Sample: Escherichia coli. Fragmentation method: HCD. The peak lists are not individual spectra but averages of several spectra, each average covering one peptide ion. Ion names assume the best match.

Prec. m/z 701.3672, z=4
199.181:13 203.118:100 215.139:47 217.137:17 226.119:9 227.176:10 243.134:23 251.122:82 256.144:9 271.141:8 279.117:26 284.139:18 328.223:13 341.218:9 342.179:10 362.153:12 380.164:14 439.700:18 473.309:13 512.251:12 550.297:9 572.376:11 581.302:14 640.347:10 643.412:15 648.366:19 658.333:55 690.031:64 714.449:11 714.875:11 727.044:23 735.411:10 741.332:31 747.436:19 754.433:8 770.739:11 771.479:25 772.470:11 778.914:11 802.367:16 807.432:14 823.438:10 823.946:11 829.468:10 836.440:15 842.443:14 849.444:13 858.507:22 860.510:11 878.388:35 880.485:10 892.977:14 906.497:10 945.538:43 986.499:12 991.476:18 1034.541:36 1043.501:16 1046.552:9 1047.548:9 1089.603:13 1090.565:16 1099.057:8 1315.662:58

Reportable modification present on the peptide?
Yes, report carbamidomethylation on C19.

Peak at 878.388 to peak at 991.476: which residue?
Spacing 113.088 -> leucine or isoleucine (L/I), residue mass 113.084.

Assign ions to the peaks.
199.181: int. LL-CO
215.139: int. TL
226.119: int. PGA
227.176: int. LL
243.134: int. LE
251.122: a2
256.144: int. PW-CO
279.117: b2
284.139: int. PW
328.223: int. TLL
341.218: int. GAVL
362.153: b3-H2O
380.164: b3
439.700: y7^2
512.251: int. PWLD
581.302: y5
640.347: int. PWLDK
658.333: y12^2
690.031: y18^3
714.875: y13^2
741.332: y6
770.739: y20^3
778.914: y14^2
836.440: y15^2
878.388: y7
892.977: y16^2
906.497: b16^2
991.476: y8
1034.541: y18^2
1099.057: y19^2
1315.662: y12

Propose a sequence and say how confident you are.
{"FMTLLEPWLDKLPGAVLHC(cam)FTGTR": 0.99}

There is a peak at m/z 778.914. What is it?
The peak at m/z 778.914 is assigned to y14^2, which represents the last 14 residues (KLPGAVLHCFTGTR), charge 2+.

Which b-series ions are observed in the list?
b2, b3 and b16.

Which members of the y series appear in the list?
y5, y6, y7, y8, y12, y13, y14, y15, y16, y18, y19 and y20.

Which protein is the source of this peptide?
3'-5' ssDNA/RNA exonuclease TatD (tatD, P27859), residues 135 to 158.